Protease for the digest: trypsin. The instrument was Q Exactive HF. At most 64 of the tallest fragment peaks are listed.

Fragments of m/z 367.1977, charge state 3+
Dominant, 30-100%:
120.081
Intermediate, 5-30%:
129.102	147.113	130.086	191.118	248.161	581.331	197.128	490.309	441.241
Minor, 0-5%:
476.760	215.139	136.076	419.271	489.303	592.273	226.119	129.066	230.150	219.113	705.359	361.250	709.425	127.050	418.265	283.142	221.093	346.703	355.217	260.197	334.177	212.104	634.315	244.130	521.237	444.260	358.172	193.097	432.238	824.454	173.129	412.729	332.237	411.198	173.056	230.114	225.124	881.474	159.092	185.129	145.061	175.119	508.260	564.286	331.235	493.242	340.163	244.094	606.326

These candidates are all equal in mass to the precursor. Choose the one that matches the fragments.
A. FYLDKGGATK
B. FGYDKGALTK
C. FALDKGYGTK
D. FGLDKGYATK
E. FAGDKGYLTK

Select E (FAGDKGYLTK). A count of matched b and y ions gives 4 for A, 5 for B, 6 for C, 3 for D and 11 for E.

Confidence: 99%
Fragment assignments: 120.081 is imm. F; 129.102 is y1-H2O+; 147.113 is y1+; 130.086 is y1-NH3+; 191.118 is a2+; 248.161 is y2+; 581.331 is y5+; 197.128 is internal-LT-H2O; 441.241 is y8++; 476.760 is y9++; 215.139 is internal-LT; 136.076 is imm. Y; 129.066 is internal-AG; 230.150 is y2-H2O+; 219.113 is b2+; 709.425 is y6+; 221.093 is internal-GY; 346.703 is y6-NH3++; 355.217 is y6++; 334.177 is internal-GYL; 244.130 is internal-DK; 358.172 is internal-GDKG; 193.097 is internal-GY-CO; 432.238 is y8-H2O++; 824.454 is y7+; 412.729 is y7++; 173.056 is internal-GD; 881.474 is y8+; 145.061 is internal-GD-CO; 244.094 is internal-AGD